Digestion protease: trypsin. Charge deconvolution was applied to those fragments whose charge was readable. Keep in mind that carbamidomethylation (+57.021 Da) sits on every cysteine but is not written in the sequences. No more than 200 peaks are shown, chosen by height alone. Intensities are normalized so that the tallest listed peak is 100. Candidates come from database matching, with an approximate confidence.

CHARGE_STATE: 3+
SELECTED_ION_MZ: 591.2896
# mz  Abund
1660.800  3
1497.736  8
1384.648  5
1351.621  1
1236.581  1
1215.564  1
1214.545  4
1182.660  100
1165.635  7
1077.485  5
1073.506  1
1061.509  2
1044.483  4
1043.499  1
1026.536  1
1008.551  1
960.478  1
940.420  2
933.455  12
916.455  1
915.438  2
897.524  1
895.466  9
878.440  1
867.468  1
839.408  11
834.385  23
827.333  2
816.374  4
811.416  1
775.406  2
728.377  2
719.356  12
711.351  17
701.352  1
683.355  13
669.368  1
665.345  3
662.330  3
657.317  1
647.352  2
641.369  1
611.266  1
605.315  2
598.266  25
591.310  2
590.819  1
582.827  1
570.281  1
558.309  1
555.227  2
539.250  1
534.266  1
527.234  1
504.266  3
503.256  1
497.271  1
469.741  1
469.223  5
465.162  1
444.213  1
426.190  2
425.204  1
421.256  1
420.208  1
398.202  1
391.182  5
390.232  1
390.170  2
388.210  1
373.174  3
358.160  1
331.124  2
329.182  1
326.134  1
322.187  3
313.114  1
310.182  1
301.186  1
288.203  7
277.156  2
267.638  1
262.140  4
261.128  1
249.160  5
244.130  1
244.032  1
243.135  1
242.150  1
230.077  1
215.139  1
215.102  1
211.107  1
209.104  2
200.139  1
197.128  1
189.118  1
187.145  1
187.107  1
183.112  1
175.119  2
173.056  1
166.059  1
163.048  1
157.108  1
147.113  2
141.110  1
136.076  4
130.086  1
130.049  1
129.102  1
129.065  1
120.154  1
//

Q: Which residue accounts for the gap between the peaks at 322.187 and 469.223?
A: The spacing comes out at 147.036. That corresponds to methionine (M) with oxidation, residue mass 147.035.

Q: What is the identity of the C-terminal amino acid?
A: Residue: lysine (K).

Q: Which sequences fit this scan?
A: AHIM(ox)EIQVN(deam)GGTIEDK (99%)

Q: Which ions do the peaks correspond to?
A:
598.266	b5
834.385	y8
711.351	b6
683.355	a6
719.356	y7
933.455	y9
839.408	b7
469.223	b4
391.182	y3
262.140	y2
816.374	y8-H2O
1044.483	y10-NH3
322.187	b3
504.266	y4
373.174	y3-H2O
662.330	y6
209.104	b2
915.438	y9-H2O
775.406	b7-CH4SO
1061.509	y10
647.352	b6-CH4SO
147.113	y1
331.124	int N(deam)GGT
605.315	y5
390.170	int IM(ox)E
534.266	b5-CH4SO
129.102	y1-H2O
197.128	int TI-H2O
1043.499	y10-H2O
701.352	y7-H2O
130.086	y1-NH3
215.139	int TI
187.107	int VN(deam)-CO
230.077	int N(deam)GG
811.416	a7
173.056	int N(deam)G
329.182	int GGTI
420.208	b7²⁺
261.128	int IM(ox)
503.256	int IM(ox)EI
187.145	int TI-CO
358.160	int IED
215.102	int VN(deam)
242.150	int IQ
243.135	int EI
469.741	b8²⁺
244.130	y2-H2O